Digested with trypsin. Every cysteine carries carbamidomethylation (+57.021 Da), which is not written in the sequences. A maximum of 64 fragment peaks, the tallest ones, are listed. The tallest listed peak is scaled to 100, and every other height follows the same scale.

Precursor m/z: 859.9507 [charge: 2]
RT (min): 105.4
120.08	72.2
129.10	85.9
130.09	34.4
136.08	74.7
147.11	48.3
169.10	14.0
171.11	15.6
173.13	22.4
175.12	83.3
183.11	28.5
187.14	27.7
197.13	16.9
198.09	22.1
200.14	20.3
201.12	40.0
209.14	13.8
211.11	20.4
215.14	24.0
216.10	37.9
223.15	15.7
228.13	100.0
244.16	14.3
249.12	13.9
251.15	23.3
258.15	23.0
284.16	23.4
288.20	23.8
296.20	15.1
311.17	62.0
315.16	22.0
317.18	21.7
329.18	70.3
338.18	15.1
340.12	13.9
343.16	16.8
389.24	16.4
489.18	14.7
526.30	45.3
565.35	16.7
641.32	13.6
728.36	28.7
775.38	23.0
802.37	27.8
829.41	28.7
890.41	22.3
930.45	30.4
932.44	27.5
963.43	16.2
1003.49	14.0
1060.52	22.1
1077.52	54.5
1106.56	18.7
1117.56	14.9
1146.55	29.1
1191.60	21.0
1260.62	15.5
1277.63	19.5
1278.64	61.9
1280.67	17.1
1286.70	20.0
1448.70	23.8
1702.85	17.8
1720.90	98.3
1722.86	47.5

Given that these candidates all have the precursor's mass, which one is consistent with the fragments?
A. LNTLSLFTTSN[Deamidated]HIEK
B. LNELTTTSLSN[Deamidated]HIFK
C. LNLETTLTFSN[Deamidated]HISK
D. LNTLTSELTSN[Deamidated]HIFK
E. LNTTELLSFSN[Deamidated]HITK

A (LNTLSLFTTSN[Deamidated]HIEK). The number of matched b and y ions is 11 for A, 2 for B, 2 for C, 4 for D and 4 for E.

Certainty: secure
Fragment ions: 120.08 -> imm. F, 129.10 -> y1-H2O, 130.09 -> y1-NH3, 147.11 -> y1, 200.14 -> a2, 211.11 -> b2-NH3, 228.13 -> b2, 258.15 -> y2-H2O, 311.17 -> b3-H2O, 329.18 -> b3, 340.12 -> int(SN[Deamidated]H), 389.24 -> y3, 526.30 -> y4, 641.32 -> y5, 728.36 -> y6, 829.41 -> y7, 930.45 -> y8, 1077.52 -> y9, 1260.62 -> y11-NH3, 1277.63 -> y11